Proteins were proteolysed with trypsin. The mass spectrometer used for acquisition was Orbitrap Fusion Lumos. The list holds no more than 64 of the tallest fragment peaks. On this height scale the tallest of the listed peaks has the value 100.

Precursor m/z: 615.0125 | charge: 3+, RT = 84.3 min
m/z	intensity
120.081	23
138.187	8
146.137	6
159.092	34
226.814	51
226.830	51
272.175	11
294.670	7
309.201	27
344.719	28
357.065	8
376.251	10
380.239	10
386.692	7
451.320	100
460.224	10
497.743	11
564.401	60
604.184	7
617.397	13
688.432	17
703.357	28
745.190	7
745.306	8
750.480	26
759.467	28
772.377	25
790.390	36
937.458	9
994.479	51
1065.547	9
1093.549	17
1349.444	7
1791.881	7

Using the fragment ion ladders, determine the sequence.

With a charge of 3+, the precursor at m/z 615.0125 amounts to 1842.016 Da as a neutral molecule.

y series | from C-terminus | start H2O + H+ (19.018):
y1 451.320: +432.302 = K(+304.21)
y2 564.401: +113.081 = L/I
y3 750.480: +186.079 = W
Delta mass, final y ion to intact peptide (MH+): 1092.54 = a stretch that the mass alone does not identify

b ions read from the N-terminal end; the starting point is a proton (1.007):
b 703.357: +702.350 = a stretch that the mass alone does not identify
b 790.390: +87.033 = S
b 937.458: +147.068 = F
b 994.479: +57.021 = G
b 1093.549: +99.070 = V
The gap from the last b ion to the whole peptide (MH+, less water) is 731.46, which corresponds to a stretch that the mass alone does not identify

These singly charged ions give only part of the sequence: [702.350 Da]SFGVWLK(+304.21). L is written for L/I.

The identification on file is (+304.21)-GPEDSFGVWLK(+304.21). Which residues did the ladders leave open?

(+304.21)-GPED accounts for the 702.350 gap (calc. 702.351).
Total: 1842.017 Da calculated, 1842.016 Da from the precursor.

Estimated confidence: 99%
Explained peaks:
120.081  imm F
159.092  imm W
451.320  y1
564.401  y2
703.357  b4
750.480  y3
772.377  b5-H2O
790.390  b5
937.458  b6
994.479  b7
1065.547  a8
1093.549  b8